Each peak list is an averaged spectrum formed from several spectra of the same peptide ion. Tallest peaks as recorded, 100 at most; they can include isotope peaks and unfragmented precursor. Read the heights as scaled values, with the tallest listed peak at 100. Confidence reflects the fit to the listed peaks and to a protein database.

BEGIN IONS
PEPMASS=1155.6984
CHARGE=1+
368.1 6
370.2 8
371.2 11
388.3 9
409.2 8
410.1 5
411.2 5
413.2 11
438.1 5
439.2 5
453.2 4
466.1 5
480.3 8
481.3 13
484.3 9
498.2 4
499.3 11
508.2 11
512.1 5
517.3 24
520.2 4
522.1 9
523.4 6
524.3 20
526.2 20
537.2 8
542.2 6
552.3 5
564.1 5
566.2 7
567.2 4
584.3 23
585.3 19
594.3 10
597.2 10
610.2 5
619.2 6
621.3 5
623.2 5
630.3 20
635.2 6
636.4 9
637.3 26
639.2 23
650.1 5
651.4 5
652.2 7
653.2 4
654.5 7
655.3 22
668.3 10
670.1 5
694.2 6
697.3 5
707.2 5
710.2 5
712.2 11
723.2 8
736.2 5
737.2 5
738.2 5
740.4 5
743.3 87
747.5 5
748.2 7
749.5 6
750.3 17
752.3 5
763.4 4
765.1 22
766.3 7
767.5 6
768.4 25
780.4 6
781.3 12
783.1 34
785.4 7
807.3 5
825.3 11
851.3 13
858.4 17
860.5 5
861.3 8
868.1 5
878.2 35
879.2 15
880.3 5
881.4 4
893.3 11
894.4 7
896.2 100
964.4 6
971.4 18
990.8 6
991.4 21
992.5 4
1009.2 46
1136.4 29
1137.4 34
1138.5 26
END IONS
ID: LALDLLEQIK
Est. probability: 99%
Next best: none close
Modifications: none; Elemental formula: C53H94N12O16; Calculated monoisotopic mass: 1154.6911 Da; Cleavages seen: 8 of 9; From protein: Peptidyl-prolyl cis-trans isomerase C (ppiC, P0A9L5); Location: 17-26; Species: Escherichia coli; Order not fixed by the main ion series: L1-A2
Peak identities: 413.2: b4, 508.2: b5-H2O, 517.3: y4, 526.2: b5, 630.3: y5, 639.2: b6, 743.3: y6, 750.3: b7-H2O, 768.4: b7, 858.4: y7, 878.2: b8-H2O, 879.2: b8-H2O 13C, 896.2: b8, 971.4: y8, 991.4: b9-H2O, 992.5: b9-H2O 13C, 1009.2: b9, 1137.4: precursor-H2O

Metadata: Biological source: Escherichia coli. Spectra were acquired by CID fragmentation. Fragment m/z values are accurate only to about 0.5.